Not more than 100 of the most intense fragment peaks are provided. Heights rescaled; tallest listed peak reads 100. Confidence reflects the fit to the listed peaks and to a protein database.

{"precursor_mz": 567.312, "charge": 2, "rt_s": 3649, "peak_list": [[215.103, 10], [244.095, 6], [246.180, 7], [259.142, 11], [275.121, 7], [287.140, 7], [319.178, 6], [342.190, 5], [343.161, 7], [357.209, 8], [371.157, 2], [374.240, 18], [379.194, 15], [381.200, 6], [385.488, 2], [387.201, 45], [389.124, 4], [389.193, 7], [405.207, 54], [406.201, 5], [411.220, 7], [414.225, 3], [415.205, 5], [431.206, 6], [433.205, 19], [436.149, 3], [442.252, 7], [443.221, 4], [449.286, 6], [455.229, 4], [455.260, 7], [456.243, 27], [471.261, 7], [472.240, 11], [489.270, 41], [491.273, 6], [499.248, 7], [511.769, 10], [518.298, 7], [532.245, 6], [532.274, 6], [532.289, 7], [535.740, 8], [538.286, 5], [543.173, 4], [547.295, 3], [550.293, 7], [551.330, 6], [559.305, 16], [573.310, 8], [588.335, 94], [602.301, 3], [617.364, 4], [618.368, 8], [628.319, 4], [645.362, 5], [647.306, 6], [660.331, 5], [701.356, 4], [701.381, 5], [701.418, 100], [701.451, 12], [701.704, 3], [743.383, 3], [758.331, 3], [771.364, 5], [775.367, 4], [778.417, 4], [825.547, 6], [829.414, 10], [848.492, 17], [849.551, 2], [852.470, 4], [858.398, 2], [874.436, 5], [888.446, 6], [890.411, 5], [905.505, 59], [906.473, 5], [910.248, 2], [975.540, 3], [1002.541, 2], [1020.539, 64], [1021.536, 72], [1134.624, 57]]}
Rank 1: LN[Deamidated]GFLVDQVK
Assignment confidence: 50%
Next best: IN[Deamidated]GFLVDQVK (50%)
Marked peaks for the leading candidate: 215.10 is int. VD | 244.10 is int. DQ | 246.18 is y2 | 343.16 is int. VDQ | 357.21 is y3-NH3 | 374.24 is y3 | 433.21 is b4 | 456.24 is int. LVDQ | 471.26 is y4-H2O | 472.24 is y4-NH3 | 489.27 is y4 | 588.34 is y5 | 617.36 is a6 | 645.36 is b6 | 701.42 is y6 | 848.49 is y7 | 888.45 is b8 | 905.51 is y8 | 1002.54 is y9-H2O | 1020.54 is y9 | 1021.54 is y9 isotope

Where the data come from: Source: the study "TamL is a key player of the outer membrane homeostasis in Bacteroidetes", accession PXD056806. Sample species: Flavobacterium johnsoniae. Sample details: medium: CYE medium. Cleaved with trypsin. Mass spectrometer: timsTOF Pro.